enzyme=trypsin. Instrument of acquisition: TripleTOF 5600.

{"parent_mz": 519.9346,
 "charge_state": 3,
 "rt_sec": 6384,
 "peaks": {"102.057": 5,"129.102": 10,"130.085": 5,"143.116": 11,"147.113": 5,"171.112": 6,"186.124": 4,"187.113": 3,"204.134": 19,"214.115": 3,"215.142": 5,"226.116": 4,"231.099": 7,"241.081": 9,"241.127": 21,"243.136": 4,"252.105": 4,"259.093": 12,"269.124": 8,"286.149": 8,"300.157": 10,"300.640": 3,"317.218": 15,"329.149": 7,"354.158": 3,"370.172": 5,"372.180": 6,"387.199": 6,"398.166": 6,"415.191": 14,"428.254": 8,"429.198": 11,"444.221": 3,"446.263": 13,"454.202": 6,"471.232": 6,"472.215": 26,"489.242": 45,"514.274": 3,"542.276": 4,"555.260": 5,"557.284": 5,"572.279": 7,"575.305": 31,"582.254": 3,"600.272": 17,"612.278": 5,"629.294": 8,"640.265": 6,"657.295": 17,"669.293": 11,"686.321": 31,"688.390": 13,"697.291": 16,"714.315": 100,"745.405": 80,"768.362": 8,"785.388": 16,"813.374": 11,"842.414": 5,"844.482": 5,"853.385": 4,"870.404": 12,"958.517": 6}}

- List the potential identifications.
  REEGQGGVGLEEIGK 0.99

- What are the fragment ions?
  714.32  b7
745.41  y7
575.31  y5
686.32  a7
472.22  b4
204.13  y2
657.30  b6
600.27  b5
785.39  a8
697.29  b7-NH3
317.22  y3
415.19  b3
688.39  y6
446.26  y4
870.40  b9
259.09  EE internal
813.37  b8
429.20  GLEE internal
143.12  GL-CO internal
129.10  y1-H2O
300.16  GLE internal
241.08  EE-H2O internal
286.15  b2
428.25  y4-H2O
269.12  b2-NH3
572.28  a5
329.15  b6 2+
231.10  EE-CO internal
958.52  y10
398.17  b3-NH3
171.11  GL internal
387.20  a3
640.27  b6-NH3
454.20  b4-H2O
844.48  y8
612.28  b12-H2O 2+
130.09  y1-NH3
147.11  y1
842.41  a9
186.12  y2-H2O
853.39  b9-NH3
300.64  b5 2+
444.22  a4

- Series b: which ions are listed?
  b2, b3, b4, b5, b6, b7, b8 and b9.

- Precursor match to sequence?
  Calculated m/z: 519.9338; error: +1.6 ppm.

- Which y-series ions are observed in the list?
  y1, y2, y3, y4, y5, y6, y7, y8 and y10.